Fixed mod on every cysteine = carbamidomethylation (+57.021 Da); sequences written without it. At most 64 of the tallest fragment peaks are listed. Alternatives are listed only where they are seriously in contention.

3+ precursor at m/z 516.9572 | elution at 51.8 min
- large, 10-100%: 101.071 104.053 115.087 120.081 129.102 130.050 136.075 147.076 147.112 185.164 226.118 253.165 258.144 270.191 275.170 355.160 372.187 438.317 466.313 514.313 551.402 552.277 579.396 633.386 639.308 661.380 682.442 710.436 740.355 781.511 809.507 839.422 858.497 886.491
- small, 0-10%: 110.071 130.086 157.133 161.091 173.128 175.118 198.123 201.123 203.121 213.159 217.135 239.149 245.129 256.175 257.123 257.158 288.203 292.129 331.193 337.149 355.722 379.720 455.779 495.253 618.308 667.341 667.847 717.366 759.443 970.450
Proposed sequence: RVPILMVTSGGYQK (prob. 99%)
Modified residues: none | Formula: C69H117N19O19S | Monoisotopic mass: 1547.8494 Da | Precursor mass error: +0.2 ppm | Intensity explained: 60% | Bond coverage: 10 of 13 | Observed mass: 1547.850 Da | Order taken from the database: R1-V2, P3-I4, G11-Y12
Peak identities: 579.396 is b5, 710.436 is b6, 104.053 is imm. M, 740.355 is y7, 466.313 is b4, 639.308 is y6, 552.277 is y5, 136.075 is imm. Y, 129.102 is y1-H2O, 682.442 is a6, 551.402 is a5, 839.422 is y8, 120.081 is b2-NH3++, 258.144 is y2-NH3, 101.071 is imm. Q, 147.112 is y1, 438.317 is a4, 809.507 is b7, 781.511 is a7, 275.170 is y2, 257.158 is y2-H2O, 130.086 is y1-NH3, 201.123 is internal-VT, 173.128 is internal-VT-CO, 495.253 is y4, 256.175 is b2, 292.129 is internal-YQ, 239.149 is b2-NH3, 245.129 is internal-LM, 217.135 is internal-LM-CO, 455.779 is b8++, 355.722 is b6++

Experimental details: The specimen is from Homo sapiens. Sample details: material: ejaculated spermatozoa. Proteins were digested with trypsin. Ion dissociation was performed by HCD.